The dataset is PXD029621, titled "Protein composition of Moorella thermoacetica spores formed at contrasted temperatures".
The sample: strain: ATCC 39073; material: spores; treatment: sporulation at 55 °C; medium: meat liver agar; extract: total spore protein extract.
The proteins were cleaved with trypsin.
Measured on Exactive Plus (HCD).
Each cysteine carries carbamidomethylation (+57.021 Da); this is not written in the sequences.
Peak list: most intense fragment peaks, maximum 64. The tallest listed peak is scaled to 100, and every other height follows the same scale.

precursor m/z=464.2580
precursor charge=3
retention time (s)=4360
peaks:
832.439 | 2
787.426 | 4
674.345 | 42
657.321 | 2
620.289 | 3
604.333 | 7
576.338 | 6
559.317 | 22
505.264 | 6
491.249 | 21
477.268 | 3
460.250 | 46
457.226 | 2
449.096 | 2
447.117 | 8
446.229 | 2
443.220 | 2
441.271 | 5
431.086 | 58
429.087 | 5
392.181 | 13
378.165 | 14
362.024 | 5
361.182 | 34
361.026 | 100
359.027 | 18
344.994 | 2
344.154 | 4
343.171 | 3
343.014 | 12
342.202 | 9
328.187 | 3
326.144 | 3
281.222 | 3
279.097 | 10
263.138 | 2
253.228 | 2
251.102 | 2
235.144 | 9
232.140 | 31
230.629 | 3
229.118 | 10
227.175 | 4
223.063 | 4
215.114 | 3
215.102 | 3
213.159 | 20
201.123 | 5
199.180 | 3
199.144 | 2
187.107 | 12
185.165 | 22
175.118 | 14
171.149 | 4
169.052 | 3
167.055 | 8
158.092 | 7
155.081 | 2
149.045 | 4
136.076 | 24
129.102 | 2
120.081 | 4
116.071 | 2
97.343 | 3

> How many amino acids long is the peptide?
12 amino acid residues.

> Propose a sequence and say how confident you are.
IVYDLIDVVEGR (99%)

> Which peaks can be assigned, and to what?
* 460.250 = y4
* 674.345 = y6
* 361.182 = y3
* 232.140 = y2
* 136.076 = imm(Y)
* 185.165 = a2
* 559.317 = y5
* 491.249 = b4
* 213.159 = b2
* 378.165 = int(VYD)
* 175.118 = y1
* 392.181 = int(YDL)
* 187.107 = int(DV-CO)
* 279.097 = int(YD)
* 229.118 = int(DL)
* 235.144 = int(VY-CO)
* 342.202 = int(DLI)
* 604.333 = b5
* 158.092 = y1-NH3
* 505.264 = int(YDLI)
* 576.338 = a5
* 201.123 = int(DL-CO)
* 441.271 = int(LIDV)
* 171.149 = int(VV-CO)
* 344.154 = y3-NH3
* 787.426 = y7
* 227.175 = int(LI)
* 199.180 = int(LI-CO)
* 215.102 = int(DV)
* 215.114 = y2-NH3
* 343.171 = y3-H2O
* 328.187 = int(IDV)
* 230.629 = y4^2
* 263.138 = int(VY)
* 199.144 = int(VV)
* 832.439 = b7
* 457.226 = int(DLID)
* 443.220 = y4-NH3
* 657.321 = y6-NH3
* 251.102 = int(YD-CO)

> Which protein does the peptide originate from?
Septum site-determining protein MinD (Moth_0542, Q2RL17), residues 56 to 67; the same sequence is also encoded elsewhere (other genes: 1).

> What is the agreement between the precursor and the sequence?
The calculated m/z equals 464.2574; accordingly, the error equals +1.3 ppm.

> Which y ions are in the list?
y1, y2, y3, y4, y5, y6 and y7.